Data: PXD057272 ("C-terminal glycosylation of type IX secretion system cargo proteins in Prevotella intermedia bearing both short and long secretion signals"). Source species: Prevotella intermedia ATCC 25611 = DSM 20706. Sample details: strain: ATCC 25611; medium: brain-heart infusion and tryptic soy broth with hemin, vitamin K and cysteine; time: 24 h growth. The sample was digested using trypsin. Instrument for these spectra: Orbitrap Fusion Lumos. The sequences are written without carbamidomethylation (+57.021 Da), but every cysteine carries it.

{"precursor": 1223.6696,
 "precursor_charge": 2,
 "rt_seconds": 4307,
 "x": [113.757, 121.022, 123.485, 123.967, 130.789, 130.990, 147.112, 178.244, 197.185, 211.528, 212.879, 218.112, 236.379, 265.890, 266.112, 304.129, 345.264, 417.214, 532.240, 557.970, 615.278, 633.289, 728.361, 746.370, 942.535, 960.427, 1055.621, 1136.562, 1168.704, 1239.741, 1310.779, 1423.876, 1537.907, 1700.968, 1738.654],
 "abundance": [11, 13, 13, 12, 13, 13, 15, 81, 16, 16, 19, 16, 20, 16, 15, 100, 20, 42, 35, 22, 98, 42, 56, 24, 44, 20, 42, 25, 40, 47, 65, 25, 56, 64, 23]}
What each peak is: y_9 942.535; y_10 +L 1055.621; y_11 +L 1168.704; y_12 +A 1239.741; y_13 +A 1310.779; y_14 +L 1423.876; y_15 +N 1537.907; y_16 +Y 1700.968; b_2 +(+26)-YN 304.129; b_3 +I 417.214; b_4 +D 532.240; b_5 +T 633.289; b_6 +I 746.370; b_9 +YNL 1136.562; b_5-H2O 615.278; b_6-H2O 728.361
Assignment: (+26)-YNIDTIYNLAALLSVVAEGKPR [good, 90%]
Precursor error: -0.9 ppm
Explained intensity: 68%
Bond coverage: 12 of 21
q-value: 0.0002
Neutral mass: 2445.325 Da
Order not fixed by the main ion series: Y1-N2, S14-R22